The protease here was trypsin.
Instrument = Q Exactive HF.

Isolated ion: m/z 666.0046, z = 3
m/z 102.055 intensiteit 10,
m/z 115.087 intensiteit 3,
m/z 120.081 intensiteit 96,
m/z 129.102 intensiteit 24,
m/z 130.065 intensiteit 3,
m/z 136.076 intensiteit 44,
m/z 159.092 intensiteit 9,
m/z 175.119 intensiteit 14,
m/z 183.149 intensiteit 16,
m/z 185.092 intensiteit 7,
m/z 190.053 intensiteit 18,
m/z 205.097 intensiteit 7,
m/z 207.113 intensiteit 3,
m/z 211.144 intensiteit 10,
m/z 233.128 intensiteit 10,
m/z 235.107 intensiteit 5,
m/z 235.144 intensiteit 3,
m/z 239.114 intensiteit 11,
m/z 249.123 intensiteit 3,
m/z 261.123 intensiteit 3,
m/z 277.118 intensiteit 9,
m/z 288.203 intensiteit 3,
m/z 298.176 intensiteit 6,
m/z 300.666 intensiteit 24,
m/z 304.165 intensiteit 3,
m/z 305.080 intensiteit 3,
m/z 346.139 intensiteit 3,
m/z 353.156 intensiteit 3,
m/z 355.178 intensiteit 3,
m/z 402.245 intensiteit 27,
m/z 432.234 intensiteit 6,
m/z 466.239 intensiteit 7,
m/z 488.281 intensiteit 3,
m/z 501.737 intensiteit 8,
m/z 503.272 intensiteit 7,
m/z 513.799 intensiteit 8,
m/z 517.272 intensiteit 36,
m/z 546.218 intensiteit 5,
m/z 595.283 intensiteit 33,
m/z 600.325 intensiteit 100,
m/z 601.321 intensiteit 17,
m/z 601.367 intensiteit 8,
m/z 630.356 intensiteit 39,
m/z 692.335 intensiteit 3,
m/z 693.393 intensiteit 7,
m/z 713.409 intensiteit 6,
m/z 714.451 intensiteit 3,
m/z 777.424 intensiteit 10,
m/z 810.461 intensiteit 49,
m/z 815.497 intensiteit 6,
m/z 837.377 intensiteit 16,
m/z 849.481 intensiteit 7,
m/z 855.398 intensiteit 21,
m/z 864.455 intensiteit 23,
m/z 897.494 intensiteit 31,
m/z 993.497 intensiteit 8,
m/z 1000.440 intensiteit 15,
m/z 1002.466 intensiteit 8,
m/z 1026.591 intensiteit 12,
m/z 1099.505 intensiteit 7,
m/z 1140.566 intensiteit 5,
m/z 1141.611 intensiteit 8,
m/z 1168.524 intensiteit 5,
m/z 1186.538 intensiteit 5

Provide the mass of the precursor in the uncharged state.
The expression (m/z − 1.00728) × 3 evaluates to 1994.992 Da.

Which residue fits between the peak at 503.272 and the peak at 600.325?
Peak-to-peak difference 97.053; matches proline (P), residue mass 97.053.

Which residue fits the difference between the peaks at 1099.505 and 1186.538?
Measured gap 87.033 versus residue mass 87.032: a match to serine (S).

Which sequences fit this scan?
#1 YKGPDFEYVSPIPAWAR: 99%

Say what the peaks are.
175.119 -> y(1) +R, 432.234 -> y(3) +WA, 503.272 -> y(4) +A, 600.325 -> y(5) +P, 300.666 -> y(5)^2, 713.409 -> y(6) +I, 810.461 -> y(7) +P, 897.494 -> y(8) +S, 837.377 -> b(7), 1000.440 -> b(8) +Y, 1099.505 -> b(9) +V, 1186.538 -> b(10) +S, 1141.611 -> y(10)-H2O, 1168.524 -> b(10)-H2O, 183.149 -> int. PI-CO, 185.092 -> int. SP, 211.144 -> int. PI, 249.123 -> int. FE-CO, 277.118 -> int. FE, 298.176 -> int. SPI, 355.178 -> int. PAW, 102.055 -> immonium E, 120.081 -> immonium F, 136.076 -> immonium Y, 159.092 -> immonium W

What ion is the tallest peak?
For m/z 600.325, the assignment is y(5): the last 5 residues (PAWAR), charge 1+.

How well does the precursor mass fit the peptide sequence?
Referenced to the computed m/z of 666.0036, the error is +1.5 ppm.